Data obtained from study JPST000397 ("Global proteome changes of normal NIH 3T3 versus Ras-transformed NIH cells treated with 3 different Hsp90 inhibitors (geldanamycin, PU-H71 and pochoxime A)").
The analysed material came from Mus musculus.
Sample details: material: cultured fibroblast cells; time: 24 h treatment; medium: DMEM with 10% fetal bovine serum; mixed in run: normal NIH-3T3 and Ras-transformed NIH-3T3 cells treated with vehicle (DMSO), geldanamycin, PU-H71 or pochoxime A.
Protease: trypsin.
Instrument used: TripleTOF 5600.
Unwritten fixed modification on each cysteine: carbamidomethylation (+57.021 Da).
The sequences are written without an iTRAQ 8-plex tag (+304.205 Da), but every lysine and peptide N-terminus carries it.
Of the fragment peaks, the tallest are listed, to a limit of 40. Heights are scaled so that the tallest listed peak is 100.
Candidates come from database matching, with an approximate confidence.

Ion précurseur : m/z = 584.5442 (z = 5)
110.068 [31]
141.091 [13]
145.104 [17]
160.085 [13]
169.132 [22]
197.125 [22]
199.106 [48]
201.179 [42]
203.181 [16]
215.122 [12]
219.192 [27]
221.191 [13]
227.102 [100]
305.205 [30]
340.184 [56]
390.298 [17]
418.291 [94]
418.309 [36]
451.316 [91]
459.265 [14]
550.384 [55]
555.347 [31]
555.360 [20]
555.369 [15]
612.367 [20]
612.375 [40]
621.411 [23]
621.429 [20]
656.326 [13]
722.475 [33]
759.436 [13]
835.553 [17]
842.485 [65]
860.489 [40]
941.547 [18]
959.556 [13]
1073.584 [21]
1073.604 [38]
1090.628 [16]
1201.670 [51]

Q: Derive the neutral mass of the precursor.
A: 2917.685 Da, the result of (m/z minus 1.00728) times 5.

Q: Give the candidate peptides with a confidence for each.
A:
1. IHGFTVNQVTPVPELFLTAVK (prob. 0.99)

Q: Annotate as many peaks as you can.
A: internal TP 199.106; internal PE 227.102; internal PEL 340.184; a(1) 390.298; b(1) 418.291; y(1) 451.316; y(2) 550.384; b(2) 555.360; b(3) 612.375; y(3) 621.429; y(4) 722.475; b(4) 759.436; y(5) 835.553; b(5)-H2O 842.485; b(5) 860.489; b(6)-H2O 941.547; b(6) 959.556; b(7) 1073.604; b(8) 1201.670

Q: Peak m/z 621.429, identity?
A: The ion y(3) gives the peak at m/z 621.429; it corresponds to the last 3 residues (AVK), charge 1+.

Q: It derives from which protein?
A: Presequence protease, mitochondrial (Pitrm1, Q8K411), residues 46 to 66.

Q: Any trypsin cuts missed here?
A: Zero.